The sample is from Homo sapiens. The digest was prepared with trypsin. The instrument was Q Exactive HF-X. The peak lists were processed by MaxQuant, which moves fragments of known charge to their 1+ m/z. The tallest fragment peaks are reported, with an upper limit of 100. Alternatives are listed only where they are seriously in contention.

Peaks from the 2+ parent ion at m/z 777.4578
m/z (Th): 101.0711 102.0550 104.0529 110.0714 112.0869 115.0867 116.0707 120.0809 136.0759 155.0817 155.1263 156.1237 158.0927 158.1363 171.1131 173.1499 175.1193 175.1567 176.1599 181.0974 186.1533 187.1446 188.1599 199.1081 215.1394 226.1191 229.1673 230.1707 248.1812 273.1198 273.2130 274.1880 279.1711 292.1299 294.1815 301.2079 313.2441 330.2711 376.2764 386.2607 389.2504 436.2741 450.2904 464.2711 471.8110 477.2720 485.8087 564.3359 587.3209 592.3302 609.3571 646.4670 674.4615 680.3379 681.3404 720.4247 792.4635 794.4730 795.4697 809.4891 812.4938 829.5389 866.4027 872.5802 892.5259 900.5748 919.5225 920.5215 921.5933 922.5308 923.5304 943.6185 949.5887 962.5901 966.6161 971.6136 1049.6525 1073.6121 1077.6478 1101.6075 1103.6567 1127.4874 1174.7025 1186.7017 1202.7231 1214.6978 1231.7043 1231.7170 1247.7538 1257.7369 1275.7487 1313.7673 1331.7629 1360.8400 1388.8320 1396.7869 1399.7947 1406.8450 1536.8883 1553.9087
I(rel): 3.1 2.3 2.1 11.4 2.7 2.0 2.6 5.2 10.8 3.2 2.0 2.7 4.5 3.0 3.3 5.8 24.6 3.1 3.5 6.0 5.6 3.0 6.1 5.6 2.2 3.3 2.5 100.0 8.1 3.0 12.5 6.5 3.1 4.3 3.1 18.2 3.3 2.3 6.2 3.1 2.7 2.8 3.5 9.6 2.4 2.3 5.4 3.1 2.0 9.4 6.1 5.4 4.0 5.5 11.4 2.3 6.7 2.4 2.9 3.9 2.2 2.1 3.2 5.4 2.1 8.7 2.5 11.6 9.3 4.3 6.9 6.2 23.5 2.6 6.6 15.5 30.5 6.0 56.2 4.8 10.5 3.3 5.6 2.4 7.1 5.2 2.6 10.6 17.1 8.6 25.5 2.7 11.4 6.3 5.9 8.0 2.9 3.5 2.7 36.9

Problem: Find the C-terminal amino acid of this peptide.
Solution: Phenylalanine [F].

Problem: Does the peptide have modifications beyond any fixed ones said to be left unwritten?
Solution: Modified: yes (a TMT 6/10/11-plex tag on the N-terminus and a TMT 6/10/11-plex tag on K4).

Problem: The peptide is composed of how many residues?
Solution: Peptide length = 9 residues.

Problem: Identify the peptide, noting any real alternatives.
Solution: (tmt)-AYQK(tmt)QPTIF - 0.99

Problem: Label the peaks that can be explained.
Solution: 279.1711 y2; 477.2720 y4; 962.5901 y6; 301.2079 b1; 464.2711 b2; 592.3302 b3; 949.5887 b4; 1077.6478 b5; 1174.7025 b6; 1275.7487 b7; 1388.8320 b8; 587.3209 y5-18; 1073.6121 y7-17; 1257.7369 b7-18; 273.2130 a1; 436.2741 a2; 564.3359 a3; 921.5933 a4; 1049.6525 a5; 1247.7538 a7; 1360.8400 a8; 1553.9087 parent; 101.0711 Imm-Q; 120.0809 Imm-F; 136.0759 Imm-Y; 230.1707 intact tag

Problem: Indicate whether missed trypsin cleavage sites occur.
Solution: Total missed: 1 (after K4).